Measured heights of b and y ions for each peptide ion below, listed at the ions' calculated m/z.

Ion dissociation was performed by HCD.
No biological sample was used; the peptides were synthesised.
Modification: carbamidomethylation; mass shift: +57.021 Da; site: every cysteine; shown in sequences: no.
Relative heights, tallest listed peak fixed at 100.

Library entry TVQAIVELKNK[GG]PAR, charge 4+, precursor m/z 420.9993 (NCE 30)
(172.108, 14) = y3(2+); (175.119, 28) = y1;
(201.123, 50) = b2; (246.156, 6) = y2;
(329.182, 58) = b3; (343.209, 81) = y3;
(350.198, 6) = y5(2+); (390.231, 4) = y9(3+);
(400.219, 84) = b4; (414.246, 56) = y6(2+);
(470.788, 93) = y7(2+); (513.303, 15) = b5;
(527.314, 25) = y13(3+); (535.309, 82) = y8(2+);
(584.844, 87) = y9(2+); (585.347, 100) = y4;
(641.385, 11) = y10(2+); (676.904, 13) = y11(2+);
(699.390, 90) = y5; (827.485, 33) = y6;
(940.569, 9) = y7; (1069.611, 6) = y8

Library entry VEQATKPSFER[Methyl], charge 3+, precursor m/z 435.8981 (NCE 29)
(189.135, 8) = y1; (229.118, 18) = b2;
(318.177, 2) = y2; (325.169, 7) = y5(2+);
(357.177, 2) = b3; (389.216, 10) = y6(2+);
(439.740, 5) = y7(2+); (465.246, 4) = y3;
(475.259, 17) = y8(2+); (539.288, 16) = y9(2+);
(552.278, 8) = y4; (603.809, 20) = y10(2+);
(649.330, 100) = y5; (777.425, 10) = y6;
(878.473, 13) = y7; (949.510, 6) = y8

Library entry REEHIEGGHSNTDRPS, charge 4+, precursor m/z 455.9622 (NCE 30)
(203.103, 12) = y2; (276.630, 45) = b4(2+);
(286.151, 9) = b2; (333.172, 9) = b5(2+);
(349.165, 34) = b9(3+); (359.204, 14) = y3;
(378.176, 9) = b10(3+); (388.680, 3) = y7(2+);
(397.693, 9) = b6(2+); (415.194, 34) = b3;
(416.190, 18) = b11(3+); (426.204, 5) = b7(2+);
(449.873, 3) = b12(3+); (454.715, 18) = b8(2+);
(457.210, 11) = y8(2+); (469.552, 3) = y13(3+);
(474.231, 21) = y4; (485.720, 3) = y9(2+);
(488.215, 4) = b13(3+); (514.231, 24) = y10(2+);
(523.244, 17) = b9(2+); (552.253, 100) = b4;
(566.760, 4) = b10(2+); (575.278, 42) = y5;
(578.753, 42) = y11(2+); (635.295, 21) = y12(2+);
(665.337, 4) = b5; (689.321, 30) = y6;
(776.353, 29) = y7; (794.379, 3) = b6;
(851.401, 1) = b7; (908.422, 12) = b8;
(1027.455, 3) = y10

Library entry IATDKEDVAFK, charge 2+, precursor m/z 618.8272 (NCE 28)
(147.113, 32) = y1; (185.128, 42) = b2;
(286.176, 7) = b3; (294.181, 31) = y2;
(365.218, 15) = y3; (401.203, 7) = b4;
(418.729, 9) = y7(2+); (464.287, 24) = y4;
(472.240, 3) = b9(2+); (476.243, 8) = y8(2+);
(526.767, 99) = y9(2+); (529.298, 3) = b5;
(562.285, 100) = y10(2+); (579.314, 7) = y5;
(658.341, 4) = b6; (708.356, 16) = y6;
(773.368, 14) = b7; (836.451, 15) = y7;
(872.436, 7) = b8; (943.473, 17) = b9;
(951.478, 16) = y8; (1052.526, 36) = y9;
(1090.542, 9) = b10; (1123.563, 9) = y10

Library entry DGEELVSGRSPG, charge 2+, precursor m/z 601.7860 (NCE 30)
(173.056, 8) = b2; (173.092, 29) = y2;
(260.124, 12) = y3; (302.098, 19) = b3;
(330.177, 1) = y7(2+); (416.225, 4) = y4;
(431.141, 17) = b4; (473.247, 37) = y5;
(515.744, 4) = b10(2+); (544.225, 10) = b5;
(560.279, 100) = y6; (659.347, 46) = y7;
(772.431, 19) = y8; (901.474, 9) = y9;
(943.448, 3) = b9; (1030.480, 6) = b10

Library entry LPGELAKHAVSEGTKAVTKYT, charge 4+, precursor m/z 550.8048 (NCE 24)
(120.066, 7) = y1; (211.144, 10) = b2;
(283.129, 10) = y2; (423.745, 5) = b8(2+);
(459.264, 5) = b9(2+); (484.774, 7) = y9(2+);
(497.932, 24) = y14(3+); (508.798, 5) = b10(2+);
(512.271, 5) = y4; (564.309, 2) = y16(3+);
(592.812, 5) = y11(2+); (602.004, 5) = y17(3+);
(611.340, 5) = y5; (616.835, 5) = b12(2+);
(640.030, 10) = b19(3+); (642.346, 7) = y12(2+);
(645.346, 2) = b13(2+); (664.025, 66) = y19(3+);
(677.864, 12) = y13(2+); (682.377, 5) = y6;
(694.385, 5) = b20(3+); (696.376, 100) = y20(3+);
(709.424, 5) = b7; (746.394, 5) = y14(2+)

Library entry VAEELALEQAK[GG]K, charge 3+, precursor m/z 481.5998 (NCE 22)
(147.113, 11) = y1; (171.113, 41) = b2;
(230.648, 2) = y3(2+); (294.677, 7) = y4(2+);
(300.155, 6) = b3; (359.198, 11) = y5(2+);
(389.251, 14) = y2; (415.740, 20) = y6(2+);
(429.198, 7) = b4; (451.259, 12) = y7(2+);
(460.288, 39) = y3; (507.801, 15) = y8(2+);
(542.282, 16) = b5; (572.322, 22) = y9(2+);
(588.346, 52) = y4; (613.319, 65) = b6;
(636.843, 92) = y10(2+); (672.362, 100) = y11(2+);
(717.389, 50) = y5; (726.403, 21) = b7;
(830.473, 18) = y6; (855.446, 5) = b8;
(901.510, 13) = y7; (983.504, 1) = b9;
(1014.594, 4) = y8

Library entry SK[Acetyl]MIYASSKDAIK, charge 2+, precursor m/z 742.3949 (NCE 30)
(147.113, 7) = y1; (258.145, 100) = b2;
(389.185, 85) = b3; (502.269, 14) = b4;
(574.356, 2) = y5; (613.826, 5) = y11(2+);
(661.388, 6) = y6; (698.879, 3) = y12(2+);
(736.370, 2) = b6; (748.420, 24) = y7;
(819.457, 45) = y8; (982.520, 90) = y9;
(1095.604, 51) = y10; (1226.645, 68) = y11

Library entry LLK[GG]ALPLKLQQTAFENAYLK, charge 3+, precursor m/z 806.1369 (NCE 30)
(147.113, 9) = y1; (227.175, 9) = b2;
(260.197, 11) = y2; (423.260, 9) = y3;
(469.313, 51) = b3; (494.297, 5) = y4;
(496.337, 1) = b8(2+); (540.350, 19) = b4;
(552.879, 2) = b9(2+); (608.340, 8) = y5;
(616.908, 2) = b10(2+); (653.434, 27) = b5;
(680.937, 2) = b11(2+); (713.372, 1) = y12(2+);
(737.383, 9) = y6; (750.487, 2) = b6;
(766.980, 3) = b13(2+); (777.420, 16) = y13(2+);
(833.962, 2) = y14(2+); (863.571, 5) = b7;
(882.488, 100) = y15(2+); (884.451, 21) = y7;
(939.030, 37) = y16(2+); (955.488, 19) = y8;
(974.549, 52) = y17(2+); (991.666, 2) = b8;
(997.575, 2) = b17(2+); (1056.536, 23) = y9;
(1095.618, 27) = y18(2+); (1104.750, 2) = b9;
(1184.595, 14) = y10; (1312.653, 9) = y11;
(1425.737, 9) = y12

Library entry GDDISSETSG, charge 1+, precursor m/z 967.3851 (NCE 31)
(163.071, 9) = y2; (173.056, 9) = b2;
(264.119, 31) = y3; (288.083, 100) = b3;
(401.167, 28) = b4; (480.194, 4) = y5;
(488.199, 39) = b5; (567.226, 8) = y6;
(575.231, 10) = b6; (704.273, 12) = b7;
(805.321, 8) = b8

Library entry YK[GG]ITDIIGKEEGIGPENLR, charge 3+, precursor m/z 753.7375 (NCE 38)
(136.074, 44) = imm(Y); (175.119, 26) = y1;
(288.203, 5) = y2; (314.674, 4) = y5(2+);
(343.185, 2) = y6(2+); (402.246, 14) = y3;
(406.208, 16) = b2; (519.293, 18) = b3;
(531.289, 5) = y4; (621.328, 9) = y11(2+);
(628.341, 27) = y5; (649.839, 11) = y12(2+);
(685.363, 100) = y6; (706.381, 9) = y13(2+);
(735.367, 9) = b5; (798.447, 21) = y7;
(820.436, 4) = y15(2+); (848.451, 13) = b6;
(855.468, 71) = y8; (870.960, 7) = y16(2+);
(927.502, 4) = y17(2+); (984.511, 57) = y9;
(1113.553, 59) = y10; (1241.648, 11) = y11;
(1298.670, 66) = y12; (1411.754, 17) = y13